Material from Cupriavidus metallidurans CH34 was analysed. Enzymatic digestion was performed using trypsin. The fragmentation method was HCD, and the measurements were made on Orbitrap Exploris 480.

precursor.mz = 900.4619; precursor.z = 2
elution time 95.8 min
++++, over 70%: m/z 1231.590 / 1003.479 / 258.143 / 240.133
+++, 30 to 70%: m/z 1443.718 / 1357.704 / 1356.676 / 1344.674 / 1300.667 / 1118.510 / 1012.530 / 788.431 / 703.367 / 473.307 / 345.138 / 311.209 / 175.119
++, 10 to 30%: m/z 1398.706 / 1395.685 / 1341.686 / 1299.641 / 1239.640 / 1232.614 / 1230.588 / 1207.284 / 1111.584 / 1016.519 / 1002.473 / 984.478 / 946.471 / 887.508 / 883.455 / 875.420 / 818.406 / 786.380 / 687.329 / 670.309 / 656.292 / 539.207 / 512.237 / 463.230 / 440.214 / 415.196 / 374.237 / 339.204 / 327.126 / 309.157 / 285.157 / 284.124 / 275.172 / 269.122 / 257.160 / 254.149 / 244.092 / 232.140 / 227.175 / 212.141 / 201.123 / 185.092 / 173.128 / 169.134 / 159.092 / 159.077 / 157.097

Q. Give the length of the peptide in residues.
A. 17 residues.

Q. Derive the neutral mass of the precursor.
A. By the relation M = (m/z − 1.00728) × 2, M is 1798.909 Da.

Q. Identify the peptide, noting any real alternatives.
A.
  VGTVSGPDAEVWQ[Deamidated]VVQK (very high)

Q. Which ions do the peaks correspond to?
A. 157.097 [b_2], 159.092 [W immonium], 240.133 [b_3-H2O], 257.160 [y_2-H2O], 258.143 [b_3], 275.172 [y_2], 284.124 [int. PDA], 339.204 [b_4-H2O], 374.237 [y_3], 415.196 [int. EVW], 473.307 [y_4], 512.237 [int. PDAEV], 788.431 [y_6], 887.508 [y_7], 1299.641 [y_11], 1356.676 [y_12], 1443.718 [y_13]

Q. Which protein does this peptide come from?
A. Lipoprotein (metQ, Q1LDX5), residues 34 to 50.

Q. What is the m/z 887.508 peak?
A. At m/z 887.508 the ion is y_7, which denotes the last 7 residues (VWQVVQK), charge 1+.

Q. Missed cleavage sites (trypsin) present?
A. Missed cleavages: none.